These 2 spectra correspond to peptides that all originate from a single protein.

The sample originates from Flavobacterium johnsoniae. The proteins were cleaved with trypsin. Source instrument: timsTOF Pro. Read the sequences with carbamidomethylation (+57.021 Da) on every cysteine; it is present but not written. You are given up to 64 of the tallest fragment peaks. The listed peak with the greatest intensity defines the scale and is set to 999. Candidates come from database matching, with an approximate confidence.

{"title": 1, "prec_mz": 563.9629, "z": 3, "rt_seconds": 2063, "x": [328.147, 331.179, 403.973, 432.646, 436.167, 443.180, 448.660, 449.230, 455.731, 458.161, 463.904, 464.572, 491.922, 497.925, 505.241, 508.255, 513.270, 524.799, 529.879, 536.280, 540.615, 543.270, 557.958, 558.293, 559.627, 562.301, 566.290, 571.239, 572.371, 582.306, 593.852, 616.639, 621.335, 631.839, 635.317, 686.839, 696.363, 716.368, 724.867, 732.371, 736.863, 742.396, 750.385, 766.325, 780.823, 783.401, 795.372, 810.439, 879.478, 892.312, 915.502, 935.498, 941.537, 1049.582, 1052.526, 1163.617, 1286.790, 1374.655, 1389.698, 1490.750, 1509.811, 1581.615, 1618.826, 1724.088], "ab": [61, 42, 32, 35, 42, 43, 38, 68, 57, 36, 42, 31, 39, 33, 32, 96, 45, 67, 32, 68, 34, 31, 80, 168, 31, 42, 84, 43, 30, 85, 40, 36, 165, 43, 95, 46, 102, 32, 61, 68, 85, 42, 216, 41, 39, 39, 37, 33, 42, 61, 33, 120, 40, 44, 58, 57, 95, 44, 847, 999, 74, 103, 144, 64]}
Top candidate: AKTPEDLGKELFEGR (99%)
What each peak is: 443.180 is TPED internal | 463.904 is y12(3+) | 508.255 is y4 | 524.799 is y9(2+) | 557.958 is precursor-H2O(3+) | 558.293 is precursor-NH3(3+) | 582.306 is y10(2+) | 621.335 is y5 | 686.839 is y12-NH3(2+) | 732.371 is y6-H2O | 736.863 is y13-H2O(2+) | 750.385 is y6 | 935.498 is y8 | 1052.526 is b10-NH3 | 1163.617 is y10 | 1389.698 is y12 | 1490.750 is y13 | 1618.826 is y14

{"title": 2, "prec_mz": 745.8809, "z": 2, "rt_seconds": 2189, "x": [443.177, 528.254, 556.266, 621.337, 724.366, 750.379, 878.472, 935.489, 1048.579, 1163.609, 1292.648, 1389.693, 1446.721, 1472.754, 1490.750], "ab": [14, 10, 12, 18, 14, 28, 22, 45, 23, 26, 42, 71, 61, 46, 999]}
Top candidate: TPEDLGKELFEGR (99%)
What each peak is: 443.177 is b4 | 556.266 is b5 | 621.337 is y5 | 750.379 is y6 | 878.472 is y7 | 935.489 is y8 | 1048.579 is y9 | 1163.609 is y10 | 1292.648 is y11 | 1389.693 is y12 | 1490.750 is precursor

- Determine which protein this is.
  Cytochrome c (SAMN05444388_108134, A0A1M5RGK7).

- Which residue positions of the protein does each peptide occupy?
  AKTPEDLGKELFEGR (39-53), TPEDLGKELFEGR (41-53).

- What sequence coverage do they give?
  11% of the protein: 15 of 132 residues.